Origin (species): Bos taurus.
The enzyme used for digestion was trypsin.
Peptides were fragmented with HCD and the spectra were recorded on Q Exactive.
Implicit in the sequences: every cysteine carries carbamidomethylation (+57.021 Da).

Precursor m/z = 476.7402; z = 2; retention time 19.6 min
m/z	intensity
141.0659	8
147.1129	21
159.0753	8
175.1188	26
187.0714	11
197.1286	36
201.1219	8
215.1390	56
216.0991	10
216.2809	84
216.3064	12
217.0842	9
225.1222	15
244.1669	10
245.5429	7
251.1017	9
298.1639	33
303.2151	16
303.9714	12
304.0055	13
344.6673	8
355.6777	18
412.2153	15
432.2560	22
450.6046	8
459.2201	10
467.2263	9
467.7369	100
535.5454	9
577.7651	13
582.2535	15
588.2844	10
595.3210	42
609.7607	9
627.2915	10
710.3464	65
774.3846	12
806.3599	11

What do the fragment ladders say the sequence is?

The precursor is at m/z 476.7402, its charge is 2+, and its neutral mass is 951.466 Da.

y ions: C-terminus first, starting mass water plus a proton (19.018):
y1 147.1129: +128.0951 = K
y2 303.2151: +156.1022 = R
y3 432.2560: +129.0409 = E
y4 595.3210: +163.0650 = Y
y5 710.3464: +115.0254 = D
Step from the final y ion to the whole peptide (MH+): 242.13 = possibly E + L/I, or K + N (order not shown)

Putting the steps together: [242.13]DYERK. This is not a full sequence.

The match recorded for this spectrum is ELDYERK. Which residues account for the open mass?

- EL: calculated 242.127, observed 242.13
Total: 951.466 Da calculated, 951.466 Da from the precursor.

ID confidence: 99%
What each peak is: y1 (147.1129), a2 (215.1390), b2-H2O (225.1222), y4(2+) (298.1639), y2 (303.2151), y5(2+) (355.6777), y6(2+) (412.2153), y3 (432.2560), precursor-H2O(2+) (467.7369), y4 (595.3210), y5 (710.3464), b6 (806.3599)